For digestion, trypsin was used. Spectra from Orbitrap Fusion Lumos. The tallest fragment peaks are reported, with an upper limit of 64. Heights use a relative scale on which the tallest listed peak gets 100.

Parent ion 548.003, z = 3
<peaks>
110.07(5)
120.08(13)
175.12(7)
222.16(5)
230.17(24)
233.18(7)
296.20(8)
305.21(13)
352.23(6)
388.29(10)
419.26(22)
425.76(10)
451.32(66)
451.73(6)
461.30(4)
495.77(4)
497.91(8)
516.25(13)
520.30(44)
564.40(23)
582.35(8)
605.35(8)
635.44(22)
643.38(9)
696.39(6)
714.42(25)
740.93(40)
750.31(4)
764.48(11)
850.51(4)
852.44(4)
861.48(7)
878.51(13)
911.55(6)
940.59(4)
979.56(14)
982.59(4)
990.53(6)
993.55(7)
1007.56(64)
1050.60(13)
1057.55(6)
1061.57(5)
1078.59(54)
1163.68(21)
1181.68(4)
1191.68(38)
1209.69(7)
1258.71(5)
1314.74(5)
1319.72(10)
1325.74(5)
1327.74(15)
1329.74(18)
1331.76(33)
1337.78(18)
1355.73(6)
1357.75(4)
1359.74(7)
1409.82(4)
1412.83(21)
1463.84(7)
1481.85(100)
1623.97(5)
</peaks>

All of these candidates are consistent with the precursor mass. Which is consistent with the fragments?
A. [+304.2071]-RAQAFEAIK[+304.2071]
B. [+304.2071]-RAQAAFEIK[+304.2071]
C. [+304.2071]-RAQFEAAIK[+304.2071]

[+304.2071]-RAQAFEAIK[+304.2071], labeled A. Matching b and y ions: 11 for A, 7 for B and 8 for C.

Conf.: 99%
Fragment matches: 451.32 -> y1 | 1007.56 -> b6 | 1078.59 -> b7 | 1191.68 -> b8 | 714.42 -> b4-NH3 | 564.40 -> y2 | 635.44 -> y3 | 1163.68 -> a8 | 979.56 -> a6 | 305.21 -> cleaved tag | 120.08 -> immonium F | 878.51 -> b5 | 1050.60 -> a7 | 764.48 -> y4 | 643.38 -> b3-NH3 | 861.48 -> b5-NH3 | 911.55 -> y5 | 990.53 -> b6-NH3 | 1061.57 -> b7-NH3 | 1181.68 -> y8 | 850.51 -> a5 | 495.77 -> b6-NH3++ | 982.59 -> y6